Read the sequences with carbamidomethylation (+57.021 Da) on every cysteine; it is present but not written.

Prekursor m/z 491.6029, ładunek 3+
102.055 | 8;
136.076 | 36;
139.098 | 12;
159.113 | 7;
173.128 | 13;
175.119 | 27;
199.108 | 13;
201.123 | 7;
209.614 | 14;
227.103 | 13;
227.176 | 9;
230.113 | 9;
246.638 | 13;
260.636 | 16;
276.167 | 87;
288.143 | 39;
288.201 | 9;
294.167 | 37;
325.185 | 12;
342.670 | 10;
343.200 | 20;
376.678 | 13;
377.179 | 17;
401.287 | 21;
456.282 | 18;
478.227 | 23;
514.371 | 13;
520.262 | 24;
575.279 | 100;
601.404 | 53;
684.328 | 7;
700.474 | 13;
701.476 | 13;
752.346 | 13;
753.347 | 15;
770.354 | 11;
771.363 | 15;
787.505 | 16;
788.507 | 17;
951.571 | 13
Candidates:
1. ITQLLESLPSDTR (0.99)
Mass error: -0.9 ppm | Bonds covered: 6 of 12 | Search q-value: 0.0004 | Precursor neutral mass: 1471.787 Da
Annotated peaks: y5+ = 575.279 | y2+ = 276.167 | y5++ = 288.143 | y1+ = 175.119 | y4+ = 478.227 | b3+ = 343.200 | b4+ = 456.282 | b3-H2O+ = 325.185 | Imm-E = 102.055
Likely also present: RHPEYSVSLLLR, charge 3, m/z 490.61; its peaks: y2+ = 288.201 | b2+ = 294.167 | y3+ = 401.287 | y4+ = 514.371 | b4+ = 520.262 | y5+ = 601.404 | y6+ = 700.474 | b6+ = 770.354 | y7+ = 787.505

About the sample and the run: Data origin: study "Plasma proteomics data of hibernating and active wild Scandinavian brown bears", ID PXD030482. Organism: Ursus arctos arctos. Experimental condition: material: blood plasma (EDTA); extract: 50K MWCO filter permeate. Digestion of the proteins employed trypsin. Mass spectrometer Q Exactive HF, fragmentation HCD.